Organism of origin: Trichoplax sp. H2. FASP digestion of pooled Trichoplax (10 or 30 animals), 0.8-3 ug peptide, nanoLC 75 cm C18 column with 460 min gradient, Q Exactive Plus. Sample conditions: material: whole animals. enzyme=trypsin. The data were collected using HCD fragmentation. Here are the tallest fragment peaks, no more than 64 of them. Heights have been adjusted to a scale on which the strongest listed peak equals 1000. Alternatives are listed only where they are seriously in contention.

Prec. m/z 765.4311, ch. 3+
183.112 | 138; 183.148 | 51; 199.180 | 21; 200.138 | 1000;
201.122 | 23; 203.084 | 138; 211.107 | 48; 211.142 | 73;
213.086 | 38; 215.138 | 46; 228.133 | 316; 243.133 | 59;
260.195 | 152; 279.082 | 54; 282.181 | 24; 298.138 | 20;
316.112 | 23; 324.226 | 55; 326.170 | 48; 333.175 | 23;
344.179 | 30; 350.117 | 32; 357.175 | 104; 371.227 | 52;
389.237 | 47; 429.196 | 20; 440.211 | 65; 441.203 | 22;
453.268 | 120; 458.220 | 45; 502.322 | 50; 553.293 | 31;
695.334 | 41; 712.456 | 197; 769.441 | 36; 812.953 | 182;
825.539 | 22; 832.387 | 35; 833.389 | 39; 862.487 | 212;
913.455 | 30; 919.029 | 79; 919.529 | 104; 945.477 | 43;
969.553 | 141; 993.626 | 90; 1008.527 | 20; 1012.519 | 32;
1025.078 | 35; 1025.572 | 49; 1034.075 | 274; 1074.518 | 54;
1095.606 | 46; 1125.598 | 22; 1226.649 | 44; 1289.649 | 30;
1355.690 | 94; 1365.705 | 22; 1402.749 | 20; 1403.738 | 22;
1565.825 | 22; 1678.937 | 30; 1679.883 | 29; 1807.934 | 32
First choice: NIETLVSC[Carbamidomethyl]LRDPALPLLELK
Posterior probability: 0.99
Modifications: carbamidomethylation on C8
Chemical formula: C102H176N26O31S
Precursor error: -0.0 ppm
Intensity explained: 75%
Backbone bonds with an ion: 13 of 19
Protein: Acetyl-CoA carboxylase (TRIADDRAFT_22916, B3RSH2)
Neutral mass: 2293.271 Da
Residues whose order the peaks leave open: N1-I2, C8-D11, P12-A13, L19-K20
Peak identities: 200.138 -> a2 | 228.133 -> b2 | 1034.075 -> y18(2+) | 862.487 -> y15(2+) | 712.456 -> y6 | 812.953 -> y14(2+) | 260.195 -> y2 | 969.553 -> y17(2+) | 453.268 -> internal PLLE | 357.175 -> b3 | 919.529 -> y16(2+)+i | 993.626 -> y9 | 919.029 -> y16(2+) | 211.142 -> internal LP | 440.211 -> b4-H2O | 243.133 -> internal IE | 324.226 -> internal LPL | 371.227 -> y3-H2O | 183.148 -> internal LP-CO | 502.322 -> y4 | 326.170 -> internal IET-H2O | 211.107 -> b2-NH3 | 389.237 -> y3 | 215.138 -> internal TL | 458.220 -> b4 | 213.086 -> internal DP | 769.441 -> y13(2+) | 553.293 -> b5-H2O | 344.179 -> internal IET | 1679.883 -> b15 | 282.181 -> internal PAL | 825.539 -> y7
Probable co-eluting peptide: M[Oxidation]MADAEIILTELIHGAAYGEK (3+, m/z 764.71): 279.082 -> b2 | 333.175 -> y3 | 350.117 -> b3 | 695.334 -> y7 | 832.387 -> y8 | 945.477 -> y9